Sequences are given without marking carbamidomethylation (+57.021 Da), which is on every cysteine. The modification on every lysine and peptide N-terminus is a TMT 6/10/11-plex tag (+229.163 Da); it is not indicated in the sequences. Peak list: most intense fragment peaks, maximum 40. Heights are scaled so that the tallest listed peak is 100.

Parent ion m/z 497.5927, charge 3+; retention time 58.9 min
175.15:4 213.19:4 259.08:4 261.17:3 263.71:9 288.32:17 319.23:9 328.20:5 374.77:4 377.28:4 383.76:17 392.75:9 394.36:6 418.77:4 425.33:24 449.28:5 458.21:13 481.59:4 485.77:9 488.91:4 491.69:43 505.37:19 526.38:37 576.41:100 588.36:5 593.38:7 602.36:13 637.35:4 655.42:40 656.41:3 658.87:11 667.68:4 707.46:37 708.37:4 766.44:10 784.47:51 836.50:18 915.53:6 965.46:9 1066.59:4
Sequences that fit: {"FQAMEETHLR": "99%"}
Modifications: only the fixed ones
Chemical formula: C62[13C]4H104N17[15N]O19S
Precursor mass error: +0.8 ppm
Organism: Homo sapiens
Residues whose order the peaks leave open: none
Matched peaks:
576.41	b3
784.47	y6
491.69	precursor-H2O^3
655.42	y5
707.46	b4
526.38	y4
425.33	y3
505.37	b2
836.50	b5
288.32	y2
383.76	y6-H2O^2
458.21	y7^2
602.36	b8^2
658.87	b9^2
766.44	y6-H2O
319.23	y5-H2O^2
392.75	y6^2
263.71	y4^2
965.46	b6
593.38	b8-H2O^2
915.53	y7
328.20	y5^2
449.28	y7-H2O^2
175.15	y1
637.35	y5-H2O
418.77	b5^2
377.28	b1
1066.59	b7
708.37	b4 iso1
656.41	y5 iso1

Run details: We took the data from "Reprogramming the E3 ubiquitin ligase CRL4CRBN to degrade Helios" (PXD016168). The sample under study is from Homo sapiens. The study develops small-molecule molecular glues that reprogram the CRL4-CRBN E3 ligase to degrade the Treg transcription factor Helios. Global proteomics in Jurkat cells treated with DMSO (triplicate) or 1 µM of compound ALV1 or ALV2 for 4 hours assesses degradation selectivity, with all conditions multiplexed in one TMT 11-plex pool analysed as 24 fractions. Experimental condition: run type: fraction series; strain: Jurkat; material: cells; health: T-cell acute lymphoblastic leukemia cell line; time: 4 hours; tmt channels: vehicle (DMSO) x3, ALV1 1 µM, ALV2 1 µM; fraction: 14. Proteins were proteolysed with trypsin. The fragmentation method was CID, and the measurements were made on Orbitrap Fusion Lumos. Fragment tolerance: 0.5 m/z.